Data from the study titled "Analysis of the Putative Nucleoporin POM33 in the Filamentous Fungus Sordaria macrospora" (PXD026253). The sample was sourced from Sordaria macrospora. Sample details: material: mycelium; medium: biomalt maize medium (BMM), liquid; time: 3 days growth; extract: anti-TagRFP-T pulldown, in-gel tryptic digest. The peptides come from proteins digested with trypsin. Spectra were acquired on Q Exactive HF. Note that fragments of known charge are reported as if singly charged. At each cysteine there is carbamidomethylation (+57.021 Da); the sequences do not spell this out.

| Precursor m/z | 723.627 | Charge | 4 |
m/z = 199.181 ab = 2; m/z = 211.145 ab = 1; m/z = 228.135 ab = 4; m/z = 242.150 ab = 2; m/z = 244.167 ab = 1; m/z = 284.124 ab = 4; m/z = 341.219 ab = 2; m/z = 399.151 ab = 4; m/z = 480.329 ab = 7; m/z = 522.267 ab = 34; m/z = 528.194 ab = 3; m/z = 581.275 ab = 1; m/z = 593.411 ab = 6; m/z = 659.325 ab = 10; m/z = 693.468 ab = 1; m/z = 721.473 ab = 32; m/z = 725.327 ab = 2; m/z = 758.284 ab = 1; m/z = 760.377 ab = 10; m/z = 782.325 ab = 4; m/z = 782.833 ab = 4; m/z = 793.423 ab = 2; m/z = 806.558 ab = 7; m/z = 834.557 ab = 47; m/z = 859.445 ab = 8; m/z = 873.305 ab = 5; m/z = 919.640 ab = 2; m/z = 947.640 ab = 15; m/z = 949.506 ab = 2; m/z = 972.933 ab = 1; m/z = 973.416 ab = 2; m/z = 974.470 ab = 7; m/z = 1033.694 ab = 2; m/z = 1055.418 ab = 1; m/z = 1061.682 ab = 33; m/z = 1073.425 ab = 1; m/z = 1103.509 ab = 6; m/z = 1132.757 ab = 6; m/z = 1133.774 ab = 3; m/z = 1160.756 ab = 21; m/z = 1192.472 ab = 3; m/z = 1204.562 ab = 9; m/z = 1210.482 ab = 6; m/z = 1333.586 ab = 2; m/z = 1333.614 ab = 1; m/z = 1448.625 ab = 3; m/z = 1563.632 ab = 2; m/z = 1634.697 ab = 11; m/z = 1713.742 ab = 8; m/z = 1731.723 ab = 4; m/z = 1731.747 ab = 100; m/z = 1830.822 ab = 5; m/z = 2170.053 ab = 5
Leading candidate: RPLILQLINVPADDETEDVTHPSYR
ID confidence: 0.99
Formula: C127H203N35O42
Intensity explained: 89%
Bonds covered: 18 of 24
Protein match: dynamin GTPase (SMACR_08468, A0A8S8ZH50)
Location: 66-90
Protein's organism: Sordaria macrospora
Neutral mass: 2890.479 Da
Marked peaks:
mz,ion
211.145,int(PL)
228.135,int(IN)
242.150,int(LQ)
284.124,int(PAD)
341.219,int(LIN)
399.151,int(PADD)
480.329,b4
522.267,y4
528.194,int(PADDE)
593.411,b5
659.325,y5
721.473,b6
760.377,y6
782.325,y13^2
782.833,y13^2 iso1
806.558,a7
834.557,b7
859.445,y7
919.640,a8
947.640,b8
972.933,y17^2
974.470,y8
1033.694,a9
1061.682,b9
1103.509,y9
1132.757,a10
1160.756,b10
1204.562,y10
1333.614,y11
1448.625,y12
1634.697,y14
1713.742,y15-18
1731.747,y15
1830.822,y16